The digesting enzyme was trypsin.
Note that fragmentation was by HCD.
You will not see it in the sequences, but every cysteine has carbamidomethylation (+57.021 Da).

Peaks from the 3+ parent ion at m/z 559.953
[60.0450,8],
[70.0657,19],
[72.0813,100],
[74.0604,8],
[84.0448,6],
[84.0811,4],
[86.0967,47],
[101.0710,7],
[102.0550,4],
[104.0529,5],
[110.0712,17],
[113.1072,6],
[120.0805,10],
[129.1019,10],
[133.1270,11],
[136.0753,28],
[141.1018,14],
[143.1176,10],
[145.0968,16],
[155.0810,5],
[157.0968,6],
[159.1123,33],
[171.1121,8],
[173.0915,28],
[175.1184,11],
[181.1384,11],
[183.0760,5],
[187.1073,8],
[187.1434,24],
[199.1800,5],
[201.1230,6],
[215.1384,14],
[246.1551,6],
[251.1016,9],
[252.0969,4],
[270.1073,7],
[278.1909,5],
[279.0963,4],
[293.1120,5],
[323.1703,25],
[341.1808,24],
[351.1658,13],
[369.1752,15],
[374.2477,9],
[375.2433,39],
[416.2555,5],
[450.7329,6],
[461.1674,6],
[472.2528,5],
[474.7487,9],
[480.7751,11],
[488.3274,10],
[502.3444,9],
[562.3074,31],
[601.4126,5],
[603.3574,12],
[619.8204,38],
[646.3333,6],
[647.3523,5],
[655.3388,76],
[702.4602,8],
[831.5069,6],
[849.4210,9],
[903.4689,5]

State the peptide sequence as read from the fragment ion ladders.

Taking the precursor at m/z 559.953 with its charge of 3+, we get a neutral mass of 1676.837 Da.

Series: y; read from: C-terminus; start: water plus a proton (19.018):
y1 175.1184: +156.1006 = R
y2 246.1551: +71.0367 = A
y3 374.2477: +128.0926 = K
y4 502.3444: +128.0967 = K
y5 601.4126: +99.0682 = V
y6 702.4602: +101.0476 = T
y7 831.5069: +129.0467 = E
Beyond the last y ion, up to the whole peptide (MH+): 846.34 = an open gap

b series, N-terminal end first, starting from the mass of a proton (1.007):
b? 183.0760: +182.0687 = an open gap
b? 270.1073: +87.0313 = S
b? 369.1752: +99.0679 = V

Across the two ladders, b 369.1752 to the complement of y 831.5069: 478.17 = an open gap

Result: [182.0687]SV[478.17]ETVKKAR, incomplete where a mass is shown.

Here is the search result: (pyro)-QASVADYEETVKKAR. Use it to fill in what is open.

The gap of 182.0687 is (pyro)-QA, calculated 182.069.
The gap of 478.17 is ADYE, calculated 478.170.
The peptide's calculated mass is 1676.837 Da.

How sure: near certain, 99%
Peaks accounted for:
Imm-S	60.0450
Imm-V	72.0813
Imm-T	74.0604
a1	84.0448
Imm-K-NH3	84.0811
Imm-Q	101.0710
Imm-E	102.0550
Imm-Y	136.0753
internal VA-CO	143.1176
a2	155.0810
internal SV-CO	159.1123
internal VA	171.1121
y1	175.1184
b2	183.0760
internal SV	187.1073
internal TV	201.1230
y2	246.1551
internal DY-CO	251.1016
b3-H2O	252.0969
b3	270.1073
internal DY	279.0963
internal YE	293.1120
a4	341.1808
b4-H2O	351.1658
b4	369.1752
y3	374.2477
y7^2+	416.2555
y8^2+	480.7751
y4	502.3444
y9^2+	562.3074
y5	601.4126
y10^2+	619.8204
y11-H2O^2+	646.3333
y11^2+	655.3388
y6	702.4602
y7	831.5069